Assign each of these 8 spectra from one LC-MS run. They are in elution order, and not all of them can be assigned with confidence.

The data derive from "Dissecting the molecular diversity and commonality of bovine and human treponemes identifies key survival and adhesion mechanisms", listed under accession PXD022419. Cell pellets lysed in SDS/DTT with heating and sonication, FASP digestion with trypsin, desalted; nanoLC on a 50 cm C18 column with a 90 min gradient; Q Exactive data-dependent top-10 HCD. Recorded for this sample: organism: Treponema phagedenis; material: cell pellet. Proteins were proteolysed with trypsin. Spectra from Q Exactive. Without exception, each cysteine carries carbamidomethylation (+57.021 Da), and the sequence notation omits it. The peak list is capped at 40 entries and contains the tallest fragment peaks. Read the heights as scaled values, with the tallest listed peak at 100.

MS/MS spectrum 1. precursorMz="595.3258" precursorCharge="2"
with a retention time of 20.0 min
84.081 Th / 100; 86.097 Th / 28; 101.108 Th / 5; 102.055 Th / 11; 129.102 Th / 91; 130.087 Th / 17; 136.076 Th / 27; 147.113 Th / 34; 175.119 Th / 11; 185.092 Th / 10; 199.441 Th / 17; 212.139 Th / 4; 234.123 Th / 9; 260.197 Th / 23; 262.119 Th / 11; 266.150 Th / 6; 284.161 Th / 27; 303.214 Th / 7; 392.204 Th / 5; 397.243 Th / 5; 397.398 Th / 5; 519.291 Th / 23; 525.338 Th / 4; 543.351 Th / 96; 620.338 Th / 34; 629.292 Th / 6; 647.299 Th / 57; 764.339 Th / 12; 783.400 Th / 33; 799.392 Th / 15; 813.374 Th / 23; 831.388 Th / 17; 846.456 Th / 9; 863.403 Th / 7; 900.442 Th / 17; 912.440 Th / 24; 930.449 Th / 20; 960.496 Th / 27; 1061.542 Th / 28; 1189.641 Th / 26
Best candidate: KTNSTDPSVLK, probability 99%
Peak annotations:
  147.113 y1+ +K
  260.197 y2+ +L
  543.351 y5+ +PSV
  846.456 y8+ +STD
  960.496 y9+ +N
  1061.542 y10+ +T
  647.299 b6+
  831.388 b8+ +PS
  930.449 b9+ +V
  129.102 y1-H2O+
  130.087 y1-NH3+
  525.338 y5-H2O+
  212.139 b2-H2O+
  629.292 b6-H2O+
  813.374 b8-H2O+
  912.440 b9-H2O+
  101.108 a1+
  1189.641 precursor+
  185.092 int. PS
  266.150 int. PSV-H2O
  284.161 int. PSV
  397.243 int. PSVL
  84.081 immonium K-NH3
  86.097 immonium L/I

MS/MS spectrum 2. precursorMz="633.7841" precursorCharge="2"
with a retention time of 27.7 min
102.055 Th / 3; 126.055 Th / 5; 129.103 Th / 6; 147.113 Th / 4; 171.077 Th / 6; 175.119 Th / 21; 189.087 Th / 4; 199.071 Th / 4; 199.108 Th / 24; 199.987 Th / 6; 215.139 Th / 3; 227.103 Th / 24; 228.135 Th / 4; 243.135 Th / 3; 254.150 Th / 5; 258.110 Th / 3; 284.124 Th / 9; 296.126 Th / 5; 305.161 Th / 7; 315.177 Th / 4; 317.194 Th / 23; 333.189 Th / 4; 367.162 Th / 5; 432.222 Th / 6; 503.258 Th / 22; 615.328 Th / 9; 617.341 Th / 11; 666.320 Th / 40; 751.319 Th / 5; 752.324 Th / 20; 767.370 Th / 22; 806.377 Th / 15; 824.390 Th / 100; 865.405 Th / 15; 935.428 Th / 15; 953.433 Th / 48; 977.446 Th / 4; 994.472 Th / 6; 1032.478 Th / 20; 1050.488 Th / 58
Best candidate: ESPEGTYADAAR, probability 99%
Protein match: Cyclic nucleotide-binding domain protein (FUT82_03975, A0A0B7GWG4)
Peak annotations:
  175.119 y1+ +R
  317.194 y3+ +AA
  432.222 y4+ +D
  503.258 y5+ +A
  666.320 y6+ +Y
  767.370 y7+ +T
  824.390 y8+ +G
  953.433 y9+ +E
  1050.488 y10+ +P
  806.377 y8-H2O+
  935.428 y9-H2O+
  1032.478 y10-H2O+
  199.071 b2-H2O+
  296.126 b3-H2O+
  102.055 a1+
  189.087 a2+
  199.108 int. PE-CO
  227.103 int. PE
  258.110 int. ADA
  284.124 int. PEG

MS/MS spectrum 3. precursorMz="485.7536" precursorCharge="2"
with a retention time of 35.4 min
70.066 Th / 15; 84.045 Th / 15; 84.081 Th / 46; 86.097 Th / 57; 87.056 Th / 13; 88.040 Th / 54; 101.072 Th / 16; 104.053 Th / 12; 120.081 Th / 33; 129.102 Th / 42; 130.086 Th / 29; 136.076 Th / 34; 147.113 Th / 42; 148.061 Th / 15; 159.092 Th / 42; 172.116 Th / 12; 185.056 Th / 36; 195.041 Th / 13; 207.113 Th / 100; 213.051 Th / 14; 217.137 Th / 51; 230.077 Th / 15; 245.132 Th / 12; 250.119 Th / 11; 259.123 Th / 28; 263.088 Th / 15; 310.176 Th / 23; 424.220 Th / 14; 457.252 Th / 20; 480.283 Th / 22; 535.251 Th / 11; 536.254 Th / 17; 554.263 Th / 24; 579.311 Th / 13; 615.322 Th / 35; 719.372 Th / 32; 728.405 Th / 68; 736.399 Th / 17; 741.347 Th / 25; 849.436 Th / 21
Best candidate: SFQQYGIK, probability 90%
Protein match: Tetratricopeptide repeat protein (FUT82_09805, A0A0B7GSI5)
Peak annotations:
  147.113 y1+ +K
  480.283 y4+ +YGI
  736.399 y6+ +QQ
  129.102 y1-H2O+
  130.086 y1-NH3+
  719.372 y6-NH3+
  207.113 a2+
  84.045 immonium Q-NH3
  84.081 immonium K-NH3
  86.097 immonium L/I
  101.072 immonium Q
  120.081 immonium F
  136.076 immonium Y

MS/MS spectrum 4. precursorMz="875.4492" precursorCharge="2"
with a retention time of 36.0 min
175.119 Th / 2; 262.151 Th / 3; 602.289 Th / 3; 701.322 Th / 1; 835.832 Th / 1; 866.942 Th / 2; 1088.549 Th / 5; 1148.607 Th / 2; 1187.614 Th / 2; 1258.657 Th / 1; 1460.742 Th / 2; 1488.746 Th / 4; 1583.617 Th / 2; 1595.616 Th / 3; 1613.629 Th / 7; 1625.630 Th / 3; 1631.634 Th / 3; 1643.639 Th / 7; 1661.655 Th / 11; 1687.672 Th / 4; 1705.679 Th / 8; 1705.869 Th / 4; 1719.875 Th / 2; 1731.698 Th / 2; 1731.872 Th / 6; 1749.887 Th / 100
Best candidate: AGSTGTAVSFIRPNESR, probability 60%
Peak annotations:
  175.119 y1+ +R
  262.151 y2+ +S
  602.289 y5+ +PNE
  1148.607 b12+
  1488.746 b15+ +PNE
  1088.549 y9-NH3+
  1187.614 y10-NH3+
  1258.657 y11-NH3+
  1460.742 a15+
  866.942 precursor-NH3++
  1749.887 precursor+

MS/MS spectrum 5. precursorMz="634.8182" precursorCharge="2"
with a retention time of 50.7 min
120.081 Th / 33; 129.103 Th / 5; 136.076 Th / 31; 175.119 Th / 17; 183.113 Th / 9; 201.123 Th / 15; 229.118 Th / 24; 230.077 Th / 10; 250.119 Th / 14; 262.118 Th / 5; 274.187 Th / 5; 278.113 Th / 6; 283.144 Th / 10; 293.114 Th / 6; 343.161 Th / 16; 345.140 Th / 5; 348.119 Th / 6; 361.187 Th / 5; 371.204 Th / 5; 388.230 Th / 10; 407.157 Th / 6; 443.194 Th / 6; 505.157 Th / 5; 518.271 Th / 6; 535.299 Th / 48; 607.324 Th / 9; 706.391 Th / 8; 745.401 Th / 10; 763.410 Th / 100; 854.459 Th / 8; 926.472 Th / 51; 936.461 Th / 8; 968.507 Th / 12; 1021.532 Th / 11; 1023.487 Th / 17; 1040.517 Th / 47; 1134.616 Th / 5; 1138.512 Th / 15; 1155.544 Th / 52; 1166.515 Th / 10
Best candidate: IDNYEVFNVR, probability 99%
Peak annotations:
  175.119 y1+ +R
  274.187 y2+ +V
  388.230 y3+ +N
  535.299 y4+ +F
  763.410 y6+ +EV
  926.472 y7+ +Y
  1040.517 y8+ +N
  1155.544 y9+ +D
  229.118 b2+ +ID
  343.161 b3+ +N
  371.204 y3-NH3+
  518.271 y4-NH3+
  745.401 y6-H2O+
  1023.487 y8-NH3+
  1138.512 y9-NH3+
  201.123 a2+
  230.077 int. DN
  250.119 int. NY-CO
  262.118 int. FN
  278.113 int. NY
  293.114 int. YE
  361.187 int. VFN
  407.157 int. NYE
  120.081 immonium F
  136.076 immonium Y

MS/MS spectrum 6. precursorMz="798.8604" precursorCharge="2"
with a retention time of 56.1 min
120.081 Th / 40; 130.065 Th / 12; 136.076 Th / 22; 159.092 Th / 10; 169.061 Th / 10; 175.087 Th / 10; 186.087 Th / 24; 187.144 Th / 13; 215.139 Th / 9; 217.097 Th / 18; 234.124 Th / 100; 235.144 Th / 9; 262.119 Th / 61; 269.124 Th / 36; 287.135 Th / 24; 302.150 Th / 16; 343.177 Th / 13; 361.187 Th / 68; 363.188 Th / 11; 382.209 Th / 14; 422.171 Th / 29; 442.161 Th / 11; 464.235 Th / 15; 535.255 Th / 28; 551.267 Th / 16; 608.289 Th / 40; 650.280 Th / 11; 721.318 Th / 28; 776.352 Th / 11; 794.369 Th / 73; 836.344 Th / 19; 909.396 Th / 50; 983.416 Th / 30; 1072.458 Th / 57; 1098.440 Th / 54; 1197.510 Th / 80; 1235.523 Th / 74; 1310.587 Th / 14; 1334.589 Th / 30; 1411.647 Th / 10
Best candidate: GQTIVDFDADLCDK, probability 90%
Protein match: Nucleoside hydrolase (FUT82_09765, A0A0B7GSZ1)
Peak annotations:
  422.171 y3+ +CDK
  535.255 y4+ +L
  650.280 y5+ +D
  721.318 y6+ +A
  836.344 y7+ +D
  983.416 y8+ +F
  1098.440 y9+ +D
  1197.510 y10+ +V
  1310.587 y11+ +I
  1411.647 y12+ +T
  186.087 b2+ +GQ
  287.135 b3+ +T
  169.061 b2-NH3+
  269.124 b3-H2O+
  382.209 b4-H2O+
  120.081 immonium F

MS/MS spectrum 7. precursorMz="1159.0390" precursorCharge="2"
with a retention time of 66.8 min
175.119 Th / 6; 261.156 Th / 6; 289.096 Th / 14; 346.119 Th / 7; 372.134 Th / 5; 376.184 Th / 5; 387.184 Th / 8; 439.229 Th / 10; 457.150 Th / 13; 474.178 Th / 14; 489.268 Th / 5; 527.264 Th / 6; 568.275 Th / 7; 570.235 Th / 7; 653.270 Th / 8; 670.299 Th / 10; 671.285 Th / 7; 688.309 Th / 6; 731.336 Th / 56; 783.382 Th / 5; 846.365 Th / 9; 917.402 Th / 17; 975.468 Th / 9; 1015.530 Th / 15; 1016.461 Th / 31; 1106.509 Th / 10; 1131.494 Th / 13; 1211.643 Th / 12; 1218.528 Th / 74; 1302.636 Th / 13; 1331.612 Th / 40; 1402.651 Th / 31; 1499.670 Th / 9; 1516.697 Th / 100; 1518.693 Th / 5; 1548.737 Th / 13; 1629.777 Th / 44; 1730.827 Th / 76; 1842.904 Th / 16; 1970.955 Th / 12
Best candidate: NACGALTINAISDVADYETYR, probability 99%
Peak annotations:
  175.119 y1+ +R
  439.229 y3+ +TY
  568.275 y4+ +E
  731.336 y5+ +Y
  846.365 y6+ +D
  917.402 y7+ +A
  1016.461 y8+ +V
  1131.494 y9+ +D
  1218.528 y10+ +S
  1331.612 y11+ +I
  1402.651 y12+ +A
  1516.697 y13+ +N
  1629.777 y14+ +I
  1730.827 y15+ +T
  346.119 b3+ +NAC
  474.178 b5+ +GA
  688.309 b7+ +LT
  1499.670 y13-NH3+
  457.150 b5-NH3+
  570.235 b6-NH3+
  670.299 b7-H2O+
  671.285 b7-NH3+
  783.382 b8-H2O+
  289.096 int. ACG

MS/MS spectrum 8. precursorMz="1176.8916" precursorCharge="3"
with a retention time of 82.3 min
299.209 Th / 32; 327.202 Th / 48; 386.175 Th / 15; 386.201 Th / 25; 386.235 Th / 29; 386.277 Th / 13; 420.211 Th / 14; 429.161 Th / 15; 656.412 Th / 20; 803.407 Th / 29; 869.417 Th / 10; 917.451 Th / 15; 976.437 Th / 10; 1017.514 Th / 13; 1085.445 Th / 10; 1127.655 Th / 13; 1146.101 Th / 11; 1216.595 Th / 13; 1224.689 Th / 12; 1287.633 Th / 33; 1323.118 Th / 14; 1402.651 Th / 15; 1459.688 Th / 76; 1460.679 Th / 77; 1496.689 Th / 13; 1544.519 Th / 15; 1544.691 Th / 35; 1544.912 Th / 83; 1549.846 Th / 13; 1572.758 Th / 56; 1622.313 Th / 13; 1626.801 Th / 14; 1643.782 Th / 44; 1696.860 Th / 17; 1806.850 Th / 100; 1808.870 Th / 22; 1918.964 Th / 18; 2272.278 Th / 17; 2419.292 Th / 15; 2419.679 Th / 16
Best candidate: GGIVVNSQMQTSDEYIYALGDAAEVNHFVSGEK, probability 90%
Protein match: Pyridine nucleotide-disulfide oxidoreductase (FUT82_17000, A0A0B7GSM5)
Peak annotations:
  420.211 y4+
  803.407 y7+ +HFV
  917.451 y8+ +N
  1216.595 y11+ +AEV
  1287.633 y12+ +A
  1402.651 y13+ +D
  1459.688 y14+ +G
  1572.758 y15+ +L
  1643.782 y16+ +A
  1806.850 y17+ +Y
  327.202 b4+
  1626.801 y16-NH3+
  869.417 b9-NH3+
  1496.689 b28-H2O++
  299.209 a4+
  1460.679 y14+ M+1